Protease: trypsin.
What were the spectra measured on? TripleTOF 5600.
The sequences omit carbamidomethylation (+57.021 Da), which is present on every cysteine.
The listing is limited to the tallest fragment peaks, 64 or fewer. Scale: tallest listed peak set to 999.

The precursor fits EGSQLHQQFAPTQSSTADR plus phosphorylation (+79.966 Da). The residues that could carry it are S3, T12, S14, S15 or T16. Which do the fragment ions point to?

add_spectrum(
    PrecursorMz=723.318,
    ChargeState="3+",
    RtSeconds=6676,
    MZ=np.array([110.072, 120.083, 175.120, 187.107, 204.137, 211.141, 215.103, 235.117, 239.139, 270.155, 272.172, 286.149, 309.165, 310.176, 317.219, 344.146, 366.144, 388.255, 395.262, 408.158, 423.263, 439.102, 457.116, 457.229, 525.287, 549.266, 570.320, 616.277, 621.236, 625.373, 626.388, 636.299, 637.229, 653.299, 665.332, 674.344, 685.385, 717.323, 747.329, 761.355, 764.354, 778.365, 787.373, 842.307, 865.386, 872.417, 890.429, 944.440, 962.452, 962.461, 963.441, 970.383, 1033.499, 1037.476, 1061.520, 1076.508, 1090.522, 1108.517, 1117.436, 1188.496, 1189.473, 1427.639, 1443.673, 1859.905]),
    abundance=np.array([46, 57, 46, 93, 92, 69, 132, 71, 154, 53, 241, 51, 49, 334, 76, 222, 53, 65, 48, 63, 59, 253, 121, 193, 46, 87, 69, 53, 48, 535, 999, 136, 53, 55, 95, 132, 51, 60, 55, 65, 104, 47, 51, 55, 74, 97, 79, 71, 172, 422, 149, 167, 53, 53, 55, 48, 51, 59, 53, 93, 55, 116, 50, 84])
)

Take y(14) 2+ at 787.373, y(9) at 962.452 and y(10) at 1033.499: this evidence fits S3 and not T12. The ion evidence from y(6) at 636.299, y(7) at 764.354 and y(9) at 962.452 matches a modified S3 and not a modification on S14. y(6) at 636.299, y(7) at 764.354 and y(9) at 962.452 will fit S3 but will not fit S15. Modification site S3, peptide EGS(+79.97)QLHQQFAPTQSSTADR.

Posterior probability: 99%
Fragment annotation: y(1) +R at 175.120, y(5) at 549.266, y(6) +S at 636.299, y(7) +Q at 764.354, y(9) +PT at 962.452, y(10) +A at 1033.499, y(14) 2+ at 787.373, y(7)-NH3 at 747.329, y(9)-H2O at 944.440, y(14)-H2O 2+ at 778.365, b(8)-H3PO4 at 890.429, b(8)-H2O at 970.383, b(9)-H3PO4 at 1037.476, b(9)-H2O at 1117.436, b(10)-H3PO4 at 1108.517, b(10)-H2O at 1188.496, b(10)-NH3 at 1189.473, b(14)-H3PO4 2+ at 761.355, prec-H2O 3+ at 717.323, imm H at 110.072, imm F at 120.083